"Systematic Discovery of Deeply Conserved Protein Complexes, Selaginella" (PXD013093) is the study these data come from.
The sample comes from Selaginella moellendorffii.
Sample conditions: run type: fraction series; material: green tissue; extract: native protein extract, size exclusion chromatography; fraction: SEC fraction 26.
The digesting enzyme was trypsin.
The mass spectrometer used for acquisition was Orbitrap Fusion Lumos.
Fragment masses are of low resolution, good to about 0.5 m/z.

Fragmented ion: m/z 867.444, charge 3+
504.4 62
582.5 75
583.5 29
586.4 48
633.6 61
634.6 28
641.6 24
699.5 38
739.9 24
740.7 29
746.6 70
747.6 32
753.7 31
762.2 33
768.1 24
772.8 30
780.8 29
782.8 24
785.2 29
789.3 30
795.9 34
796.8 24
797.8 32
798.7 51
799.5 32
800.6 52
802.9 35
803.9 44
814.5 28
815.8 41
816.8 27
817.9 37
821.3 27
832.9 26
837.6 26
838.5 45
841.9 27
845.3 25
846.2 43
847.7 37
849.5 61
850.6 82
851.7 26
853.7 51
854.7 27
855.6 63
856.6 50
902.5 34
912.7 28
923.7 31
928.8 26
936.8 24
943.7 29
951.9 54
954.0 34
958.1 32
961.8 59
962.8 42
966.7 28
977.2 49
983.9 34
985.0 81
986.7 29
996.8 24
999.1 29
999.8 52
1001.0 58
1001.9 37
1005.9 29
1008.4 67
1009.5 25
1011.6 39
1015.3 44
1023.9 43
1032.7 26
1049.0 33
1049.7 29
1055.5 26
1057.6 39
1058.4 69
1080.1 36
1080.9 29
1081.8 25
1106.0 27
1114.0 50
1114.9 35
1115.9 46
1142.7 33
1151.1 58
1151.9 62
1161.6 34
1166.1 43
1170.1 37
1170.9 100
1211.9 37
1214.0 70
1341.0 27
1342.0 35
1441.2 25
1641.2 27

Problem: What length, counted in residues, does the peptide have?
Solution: Residues: 23.

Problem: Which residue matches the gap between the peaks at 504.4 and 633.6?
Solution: The match is glutamate (E): gap 129.2, residue mass 129.0.

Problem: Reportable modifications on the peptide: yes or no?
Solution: The answer is no.

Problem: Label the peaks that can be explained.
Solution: 504.4 -> y4; 633.6 -> y5 +E; 746.6 -> y6 +I; 961.8 -> y8 +SQ; 1032.7 -> y9 +A; 845.3 -> y15²⁺; 902.5 -> y16²⁺ +N; 951.9 -> y17²⁺ +V; 1008.4 -> y18²⁺ +L; 1151.1 -> y20²⁺ +WV; 586.4 -> b5; 699.5 -> b6 +L; 798.7 -> b7 +V; 912.7 -> b8 +N; 1211.9 -> b11 +SVL; 1341.0 -> b12 +E; 785.2 -> b14²⁺ +VE; 985.0 -> b18²⁺; 1114.0 -> b20²⁺ +EE; 1214.0 -> b22²⁺ +IS; 943.7 -> y8-H2O; 634.6 -> y5 13C; 747.6 -> y6 13C; 799.5 -> b7 13C; 962.8 -> y8 13C

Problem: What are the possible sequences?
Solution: NDAWVLVNSVLEVEASQIEEISR (0.99)

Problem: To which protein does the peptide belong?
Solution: Uncharacterized protein (SELMODRAFT_417527, D8S2I8), residues 380 to 402; the same sequence is also encoded elsewhere (other genes: 1).

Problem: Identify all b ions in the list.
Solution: b5, b6, b7, b8, b11, b12, b14, b18, b20 and b22.

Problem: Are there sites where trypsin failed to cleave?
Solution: Missed cleavages: none.

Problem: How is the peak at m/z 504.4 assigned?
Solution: Peak at m/z 504.4, assigned y4: the last 4 residues (EISR), charge 1+.